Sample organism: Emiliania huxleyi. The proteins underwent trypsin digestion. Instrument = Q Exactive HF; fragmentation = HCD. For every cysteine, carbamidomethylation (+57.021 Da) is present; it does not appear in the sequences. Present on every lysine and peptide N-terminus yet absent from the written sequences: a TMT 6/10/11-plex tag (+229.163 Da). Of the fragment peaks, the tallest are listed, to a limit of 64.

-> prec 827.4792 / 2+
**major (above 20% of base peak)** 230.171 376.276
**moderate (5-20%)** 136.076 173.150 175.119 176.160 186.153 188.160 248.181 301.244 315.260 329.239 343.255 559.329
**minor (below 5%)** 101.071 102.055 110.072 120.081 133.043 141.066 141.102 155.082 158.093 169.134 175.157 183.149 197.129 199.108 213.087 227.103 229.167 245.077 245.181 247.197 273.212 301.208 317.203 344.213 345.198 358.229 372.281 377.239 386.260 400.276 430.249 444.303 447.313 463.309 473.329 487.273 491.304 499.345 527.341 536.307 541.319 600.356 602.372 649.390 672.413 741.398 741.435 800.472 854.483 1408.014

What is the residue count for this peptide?
Number of residues: 10.

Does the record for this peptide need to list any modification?
None to report.

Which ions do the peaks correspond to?
376.276: y1; 491.304: y2; 741.398: y4; 854.483: y5; 343.255: b1; 444.303: b2; 559.329: b3; 672.413: b4; 800.472: b5; 541.319: b3-H2O; 315.260: a1; 101.071: immonium Q; 136.076: immonium Y; 230.171: intact tag

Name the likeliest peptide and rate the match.
  ITDLQLSYDK 0.99